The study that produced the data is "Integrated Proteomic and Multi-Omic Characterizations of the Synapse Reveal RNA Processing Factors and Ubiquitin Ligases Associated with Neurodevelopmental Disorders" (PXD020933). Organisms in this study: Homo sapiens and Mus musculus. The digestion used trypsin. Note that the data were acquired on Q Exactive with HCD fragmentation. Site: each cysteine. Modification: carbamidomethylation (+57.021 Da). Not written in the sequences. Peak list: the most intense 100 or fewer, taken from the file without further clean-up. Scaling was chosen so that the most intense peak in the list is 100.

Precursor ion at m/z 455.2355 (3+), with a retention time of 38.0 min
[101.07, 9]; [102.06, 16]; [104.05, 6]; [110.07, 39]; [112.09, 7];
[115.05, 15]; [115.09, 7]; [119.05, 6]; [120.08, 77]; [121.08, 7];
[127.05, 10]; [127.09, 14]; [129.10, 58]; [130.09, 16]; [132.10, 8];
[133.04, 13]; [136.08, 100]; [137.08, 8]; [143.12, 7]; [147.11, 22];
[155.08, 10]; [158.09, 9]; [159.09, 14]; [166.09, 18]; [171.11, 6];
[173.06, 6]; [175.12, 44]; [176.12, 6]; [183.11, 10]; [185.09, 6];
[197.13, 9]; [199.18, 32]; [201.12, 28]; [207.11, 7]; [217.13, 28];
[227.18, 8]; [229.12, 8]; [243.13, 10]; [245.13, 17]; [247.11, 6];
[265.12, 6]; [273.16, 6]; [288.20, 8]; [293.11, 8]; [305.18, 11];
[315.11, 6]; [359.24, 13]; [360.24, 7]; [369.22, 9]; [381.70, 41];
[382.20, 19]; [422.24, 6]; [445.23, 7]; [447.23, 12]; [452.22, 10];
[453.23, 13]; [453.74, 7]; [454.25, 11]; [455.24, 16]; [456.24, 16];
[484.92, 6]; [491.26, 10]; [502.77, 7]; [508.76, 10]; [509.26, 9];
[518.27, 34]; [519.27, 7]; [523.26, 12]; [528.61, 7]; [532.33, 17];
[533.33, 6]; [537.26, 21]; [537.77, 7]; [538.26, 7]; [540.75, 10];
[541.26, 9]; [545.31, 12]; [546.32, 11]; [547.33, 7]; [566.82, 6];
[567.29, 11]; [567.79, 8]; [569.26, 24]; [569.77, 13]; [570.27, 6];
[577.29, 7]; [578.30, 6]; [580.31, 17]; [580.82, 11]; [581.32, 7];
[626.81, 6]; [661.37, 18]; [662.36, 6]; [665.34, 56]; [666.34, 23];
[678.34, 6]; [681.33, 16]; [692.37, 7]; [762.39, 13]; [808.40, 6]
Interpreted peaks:
ion	m/z
y1+	175.12
a2+	199.18
y9++	569.26
y9-CH4SO++	537.26
imm(E)	102.06
y9++ M+1	569.77
imm(C(cam))	133.04
b5-H2O+	523.26
y8++	540.75
y8-CH4SO++	508.76
y8++ M+1	541.26
y1-NH3+	158.09
b2+	227.18
y9-CH4SO++ M+1	537.77
imm(R-NH3)	112.09
y4+	547.33
y1+ M+1	176.12
y9++ M+2	570.27
imm(M)	104.05
Hits: {"LLGPCM[Oxidation]EIMKR": "50%", "LLGPCMEIM[Oxidation]KR": "40%"}
Same sequence; the site is what is uncertain.